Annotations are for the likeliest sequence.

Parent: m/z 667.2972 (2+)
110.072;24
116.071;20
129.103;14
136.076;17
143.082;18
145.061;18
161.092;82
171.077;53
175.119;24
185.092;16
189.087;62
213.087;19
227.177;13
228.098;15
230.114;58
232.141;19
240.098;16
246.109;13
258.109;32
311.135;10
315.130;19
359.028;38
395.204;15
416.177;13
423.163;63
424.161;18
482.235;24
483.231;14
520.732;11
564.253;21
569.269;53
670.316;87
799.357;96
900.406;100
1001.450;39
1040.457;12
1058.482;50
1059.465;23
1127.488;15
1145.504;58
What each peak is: 175.119 y1 +R | 232.141 y2 +G | 395.204 y3 +Y | 482.235 y4 +S | 569.269 y5 +S | 670.316 y6 +T | 799.357 y7 +E | 900.406 y8 +T | 1001.450 y9 +T | 1058.482 y10 +G | 1145.504 y11 +S | 189.087 b2 +TS | 1040.457 y10-H2O | 520.732 y10-H2O++ | 1127.488 y11-H2O | 564.253 y11-H2O++ | 171.077 b2-H2O | 258.109 b3-H2O | 315.130 b4-H2O | 416.177 b5-H2O | 161.092 a2 | 145.061 internal SG | 228.098 internal SGT-H2O | 246.109 internal SGT | 136.076 imm. Y
Candidate: TSSGTTETSSYGR (confidence 0.99)
Modified residues: none
Calculated mass: 1332.5794 Da
Precursor error: +0.4 ppm
Intensity explained: 72%
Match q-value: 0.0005
Stretches of unproven order: T1-S2

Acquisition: Peptides were produced with trypsin as the protease. The measurements used Q Exactive HF as the mass spectrometer and HCD for fragmentation.